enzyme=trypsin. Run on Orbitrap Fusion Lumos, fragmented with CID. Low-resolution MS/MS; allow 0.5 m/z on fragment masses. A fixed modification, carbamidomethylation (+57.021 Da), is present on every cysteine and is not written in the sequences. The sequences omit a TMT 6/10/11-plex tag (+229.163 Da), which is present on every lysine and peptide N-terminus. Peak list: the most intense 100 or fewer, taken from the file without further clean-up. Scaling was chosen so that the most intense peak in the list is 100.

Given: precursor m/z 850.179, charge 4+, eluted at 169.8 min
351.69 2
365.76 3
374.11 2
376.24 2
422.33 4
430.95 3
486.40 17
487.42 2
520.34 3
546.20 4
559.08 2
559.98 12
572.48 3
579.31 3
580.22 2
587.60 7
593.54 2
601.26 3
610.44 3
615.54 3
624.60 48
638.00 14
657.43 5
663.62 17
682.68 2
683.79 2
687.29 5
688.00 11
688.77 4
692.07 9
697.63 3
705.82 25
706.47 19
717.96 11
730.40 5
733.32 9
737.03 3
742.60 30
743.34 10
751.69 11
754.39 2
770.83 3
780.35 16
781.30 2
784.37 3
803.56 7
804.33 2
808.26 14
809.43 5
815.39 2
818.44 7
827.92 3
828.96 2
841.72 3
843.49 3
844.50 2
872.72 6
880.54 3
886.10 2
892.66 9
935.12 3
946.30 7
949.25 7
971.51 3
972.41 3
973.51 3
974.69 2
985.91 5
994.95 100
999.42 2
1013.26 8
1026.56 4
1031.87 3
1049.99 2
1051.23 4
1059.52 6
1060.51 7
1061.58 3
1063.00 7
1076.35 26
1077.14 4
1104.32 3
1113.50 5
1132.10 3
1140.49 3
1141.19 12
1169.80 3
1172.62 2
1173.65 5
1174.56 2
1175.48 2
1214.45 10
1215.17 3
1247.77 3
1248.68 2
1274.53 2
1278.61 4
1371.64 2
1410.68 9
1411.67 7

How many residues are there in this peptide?
Its length is 25 residues.

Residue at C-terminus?
That is lysine (K).

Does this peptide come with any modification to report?
No modification to report.

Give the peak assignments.
y1 +K 376.24
y3 +SG 520.34
y4 +H 657.43
y7 +CEL 1059.52
y9 +GG 1173.65
y10 +T 1274.53
y10++ 638.00
y12++ +QV 751.69
y13++ +I 808.26
y16++ +PFE 994.95
y16+++ 663.62
y17++ +Y 1076.35
y17+++ 717.96
y19++ +FE 1214.45
b3 +YAH 601.26
b4 +E 730.40
b5 +L 843.49
b6 +Q 971.51
b6++ 486.40
b7++ +F 559.98
b8 +E 1247.77
b8++ 624.60
b9 +Y 1410.68
b9++ 705.82
b12++ +PFE 892.66
b14++ +IQ 1013.26
y12-H2O++ 742.60
b5 13C 844.50
y9 13C 1174.56
b8 13C 1248.68
b9 13C 1411.67

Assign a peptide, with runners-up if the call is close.
YAHELQFEYPFEIQVTGGCELHSGK
Confidence: confident
Could also be: none

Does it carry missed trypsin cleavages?
None were missed.

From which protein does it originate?
T-cell surface glycoprotein CD1a (CD1A, P06126), residues 101 to 125.

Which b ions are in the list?
b3, b4, b5, b6, b7, b8, b9, b12 and b14.

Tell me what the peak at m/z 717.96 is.
The peak at m/z 717.96 is y17+++: the last 17 residues (YPFEIQVTGGCELHSGK), charge 3+.